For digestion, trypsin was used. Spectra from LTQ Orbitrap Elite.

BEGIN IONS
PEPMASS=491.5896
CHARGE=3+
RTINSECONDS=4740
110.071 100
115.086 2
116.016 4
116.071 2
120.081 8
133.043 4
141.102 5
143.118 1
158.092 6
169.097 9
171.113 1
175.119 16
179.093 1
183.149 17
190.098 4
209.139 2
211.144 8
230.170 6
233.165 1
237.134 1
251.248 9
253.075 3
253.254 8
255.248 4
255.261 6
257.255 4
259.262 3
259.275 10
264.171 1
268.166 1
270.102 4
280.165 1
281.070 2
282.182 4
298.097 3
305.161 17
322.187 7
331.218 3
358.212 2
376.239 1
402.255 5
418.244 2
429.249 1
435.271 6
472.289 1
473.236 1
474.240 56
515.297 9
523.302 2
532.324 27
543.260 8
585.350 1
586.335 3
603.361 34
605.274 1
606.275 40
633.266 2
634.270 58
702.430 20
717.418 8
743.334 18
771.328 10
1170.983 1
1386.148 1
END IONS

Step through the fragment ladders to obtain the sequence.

The precursor m/z of 491.5896 at charge 3+ translates to a neutral mass of 1471.747 Da.

y series from the C-terminal end, starting value H2O + H+ (19.018):
y1 175.119: +156.101 = R
y2 322.187: +147.068 = F
y3 435.271: +113.084 = L/I
y4 532.324: +97.053 = P
y5 603.361: +71.037 = A
y6 702.430: +99.069 = V
MH+ minus the last y ion: 770.32 = an open gap

Series: b; read from: N-terminus; start: a proton (1.007):
b2 474.240: +473.233 = perhaps D + E, or M(+15.99) + P, after taking off the terminal +229.16 (order unknown)
b3 634.270: +160.030 = C(+57.02)
b4 771.328: +137.058 = H

Reading, N- to C-terminus: [473.233]C[+57.0215]HVAPLFR (unresolved stretches are given as masses). L = Leu or Ile.

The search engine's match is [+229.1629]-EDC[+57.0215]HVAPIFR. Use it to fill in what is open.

473.233 Da is [+229.1629]-ED, whose residues add up to 473.232.
Whole peptide: calculated 1471.744 Da, measured 1471.747.

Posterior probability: 99%
Interpreted peaks: 110.071 imm H, 120.081 imm F, 133.043 imm C(cam), 141.102 int AP-CO, 143.118 int VA-CO, 158.092 y(1)-NH3, 169.097 int AP, 171.113 int VA, 175.119 y(1), 183.149 int PI-CO, 209.139 int HV-CO, 211.144 int PI, 230.170 intact tag, 237.134 int HV, 268.166 int VAP, 270.102 int C[+57.0215]H-CO, 282.182 int API, 298.097 int C[+57.0215]H, 305.161 y(2)-NH3, 322.187 y(2), 331.218 a(1), 358.212 int PIF, 418.244 y(3)-NH3, 429.249 int APIF, 435.271 y(3), 474.240 b(2), 515.297 y(4)-NH3, 532.324 y(4), 586.335 y(5)-NH3, 603.361 y(5), 606.275 a(3), 634.270 b(3), 702.430 y(6), 743.334 a(4), 771.328 b(4)